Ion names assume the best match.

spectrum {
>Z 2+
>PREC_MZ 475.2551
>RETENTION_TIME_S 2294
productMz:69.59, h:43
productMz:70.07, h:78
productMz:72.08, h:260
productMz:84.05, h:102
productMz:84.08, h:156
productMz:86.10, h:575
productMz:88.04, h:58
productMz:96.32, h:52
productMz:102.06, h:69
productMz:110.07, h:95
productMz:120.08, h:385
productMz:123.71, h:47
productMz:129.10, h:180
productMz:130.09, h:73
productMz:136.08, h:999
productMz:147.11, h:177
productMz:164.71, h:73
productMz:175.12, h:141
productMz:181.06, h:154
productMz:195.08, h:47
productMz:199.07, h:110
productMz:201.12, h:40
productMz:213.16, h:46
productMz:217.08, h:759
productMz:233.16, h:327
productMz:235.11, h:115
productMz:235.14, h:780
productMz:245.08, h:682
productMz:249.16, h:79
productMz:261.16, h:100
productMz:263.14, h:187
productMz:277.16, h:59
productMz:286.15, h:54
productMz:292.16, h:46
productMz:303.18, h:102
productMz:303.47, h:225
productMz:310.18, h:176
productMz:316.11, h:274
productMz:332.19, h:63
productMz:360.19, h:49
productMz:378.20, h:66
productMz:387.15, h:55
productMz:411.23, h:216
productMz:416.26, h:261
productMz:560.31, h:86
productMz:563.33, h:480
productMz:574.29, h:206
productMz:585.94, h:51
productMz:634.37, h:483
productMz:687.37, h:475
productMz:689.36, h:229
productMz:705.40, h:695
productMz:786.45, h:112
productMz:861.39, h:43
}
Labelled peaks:
72.08  V immonium
84.08  K-17 immonium
86.10  L/I immonium
129.10  y1-18
130.09  y1-17
136.08  Y immonium
147.11  y1
235.14  a2
263.14  b2
310.18  y2
360.19  int. IYT-18
378.20  int. IYT
411.23  y3
574.29  y4
687.37  y5
786.45  y6
Candidates, best first:
#1 YVIYTYK [99%]
Elemental formula: C48H68N8O12
Monoisotopic mass: 948.4957 Da
Precursor error: -0.0 ppm
Share of listed intensity explained: 41%
Backbone bonds with an ion: 6 of 6
Protein: Glia maturation factor (GMF, Q9VJL6)
Location: 67-73
Taxon: Drosophila melanogaster
Probable co-eluting peptide: DEAAFLQR (2+), giving y1 175.12, b2 245.08, y2 303.18, b3 316.11, b4 387.15, y3 416.26, y4 563.33, y5 634.37, y6 705.40

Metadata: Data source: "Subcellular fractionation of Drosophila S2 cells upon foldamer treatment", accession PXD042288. The biological source of the sample is Drosophila melanogaster. Sample conditions: material: cultured cells; medium: Schneider's Drosophila medium; time: 48 h. The enzyme used for digestion was trypsin. Peptides were fragmented with HCD and the spectra were recorded on Q Exactive HF.